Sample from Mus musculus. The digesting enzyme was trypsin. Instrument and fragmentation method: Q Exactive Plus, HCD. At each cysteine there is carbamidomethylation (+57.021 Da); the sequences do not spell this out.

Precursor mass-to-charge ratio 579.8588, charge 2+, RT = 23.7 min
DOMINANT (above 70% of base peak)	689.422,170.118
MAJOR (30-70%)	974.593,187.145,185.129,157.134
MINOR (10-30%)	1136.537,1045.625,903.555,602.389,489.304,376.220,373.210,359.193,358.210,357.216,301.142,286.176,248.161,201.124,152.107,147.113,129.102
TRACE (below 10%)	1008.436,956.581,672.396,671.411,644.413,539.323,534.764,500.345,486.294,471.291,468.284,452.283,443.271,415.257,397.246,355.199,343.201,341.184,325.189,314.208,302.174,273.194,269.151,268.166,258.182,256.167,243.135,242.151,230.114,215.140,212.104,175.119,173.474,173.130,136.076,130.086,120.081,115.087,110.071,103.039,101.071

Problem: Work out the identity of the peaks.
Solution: 101.07 is imm. Q | 129.10 is y1-H2O | 130.09 is y1-NH3 | 147.11 is y1 | 157.13 is a2 | 173.13 is internal-SL-CO | 185.13 is b2 | 201.12 is internal-SL | 212.10 is internal-QT-H2O | 230.11 is internal-QT | 242.15 is internal-IQ | 248.16 is y2 | 256.17 is b3 | 258.18 is internal-AK(hib)-CO | 286.18 is internal-AK(hib) | 302.17 is internal-K(hib)S | 314.21 is internal-SLI | 325.19 is internal-IQT-H2O | 343.20 is internal-IQT | 355.20 is internal-AK(hib)S-H2O | 357.22 is internal-AAK(hib) | 358.21 is y3-H2O | 359.19 is y3-NH3 | 373.21 is internal-AK(hib)S | 376.22 is y3 | 397.25 is internal-K(hib)SL-H2O | 415.26 is internal-K(hib)SL | 443.27 is y7-H2O^2 | 452.28 is y7^2 | 471.29 is y4-H2O | 486.29 is internal-AK(hib)SL | 489.30 is y4 | 539.32 is b5-H2O | 602.39 is y5 | 671.41 is y6-H2O | 672.40 is y6-NH3 | 689.42 is y6 | 903.56 is y7 | 956.58 is y8-H2O | 974.59 is y8 | 1045.63 is y9

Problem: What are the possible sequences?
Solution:
#1 LAAK(hib)SLIQTK, fairly high, 90%

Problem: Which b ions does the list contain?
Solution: b2 and b3.